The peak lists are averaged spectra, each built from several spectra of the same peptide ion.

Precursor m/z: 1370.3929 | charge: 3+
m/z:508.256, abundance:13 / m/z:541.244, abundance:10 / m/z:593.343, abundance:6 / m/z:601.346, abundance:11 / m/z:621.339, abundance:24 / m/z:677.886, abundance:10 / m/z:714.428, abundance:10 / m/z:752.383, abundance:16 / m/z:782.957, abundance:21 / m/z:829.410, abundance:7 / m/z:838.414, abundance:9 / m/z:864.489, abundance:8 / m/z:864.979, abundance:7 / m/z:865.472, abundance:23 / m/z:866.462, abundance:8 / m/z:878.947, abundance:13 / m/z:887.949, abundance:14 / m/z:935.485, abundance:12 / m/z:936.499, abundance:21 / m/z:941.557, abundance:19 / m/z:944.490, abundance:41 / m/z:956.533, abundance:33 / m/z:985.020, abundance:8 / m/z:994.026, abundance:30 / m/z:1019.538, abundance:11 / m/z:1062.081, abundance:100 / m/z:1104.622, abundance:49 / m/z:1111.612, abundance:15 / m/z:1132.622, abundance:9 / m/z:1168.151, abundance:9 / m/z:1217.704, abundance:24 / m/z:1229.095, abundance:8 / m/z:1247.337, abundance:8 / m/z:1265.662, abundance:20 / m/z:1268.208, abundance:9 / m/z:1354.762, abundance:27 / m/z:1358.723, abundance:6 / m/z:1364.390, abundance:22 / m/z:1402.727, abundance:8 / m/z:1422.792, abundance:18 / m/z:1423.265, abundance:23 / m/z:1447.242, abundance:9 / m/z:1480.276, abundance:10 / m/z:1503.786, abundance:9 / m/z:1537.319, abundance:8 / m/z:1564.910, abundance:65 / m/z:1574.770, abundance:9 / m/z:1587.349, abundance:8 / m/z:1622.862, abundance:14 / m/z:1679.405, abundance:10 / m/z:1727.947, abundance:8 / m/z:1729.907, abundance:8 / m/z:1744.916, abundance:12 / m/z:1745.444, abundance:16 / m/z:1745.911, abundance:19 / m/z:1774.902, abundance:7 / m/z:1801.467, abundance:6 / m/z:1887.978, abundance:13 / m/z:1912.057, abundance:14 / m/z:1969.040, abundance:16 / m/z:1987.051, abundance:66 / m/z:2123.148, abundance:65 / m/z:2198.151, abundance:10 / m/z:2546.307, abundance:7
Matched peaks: 601.346 y6; 714.428 y7; 941.557 y10; 1104.622 y11; 1217.704 y12; 1354.762 y13; 677.886 y13²⁺; 1564.910 y15; 782.957 y15²⁺; 1727.947 y16; 864.489 y16²⁺; 1912.057 y18; 956.533 y18²⁺; 2123.148 y20; 1062.081 y20²⁺; 1111.612 y21²⁺; 1168.151 y22²⁺; 1268.208 y24²⁺; 1480.276 y28²⁺; 1587.349 y30²⁺; 1622.862 y31²⁺; 1679.405 y32²⁺; 1744.916 y33²⁺; 1801.467 y34²⁺; 508.256 b5; 621.339 b6; 752.383 b7; 865.472 b8; 936.499 b9; 1265.662 b12; 1402.727 b13; 1574.770 b15; 838.414 b16²⁺; 1774.902 b17; 887.949 b17²⁺; 1887.978 b18; 944.490 b18²⁺; 1987.051 b19; 994.026 b19²⁺; 2198.151 b21; 1019.538 b10-H2O; 1132.622 b11-H2O; 829.410 b16-H2O²⁺; 878.947 b17-H2O²⁺; 935.485 b18-H2O²⁺; 1969.040 b19-H2O; 985.020 b19-H2O²⁺; 1745.911 b33-H2O²⁺; 593.343 a6; 1364.390 p-H2O³⁺; 864.979 y16²⁺ isotope; 866.462 b8 isotope; 1745.444 y33²⁺ isotope
Sequence: EGLAHLMLATLDHGDTVLVPNPSYPIHIYGAVIAGAQVR, 98%
Chemical formula: C186H294N50O53S; Intensity explained: 90%; From protein: Glutamate-pyruvate aminotransferase AlaC (alaC, P77434); Taxon: Escherichia coli

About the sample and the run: The analysed material came from Escherichia coli. Acquired with HCD fragmentation.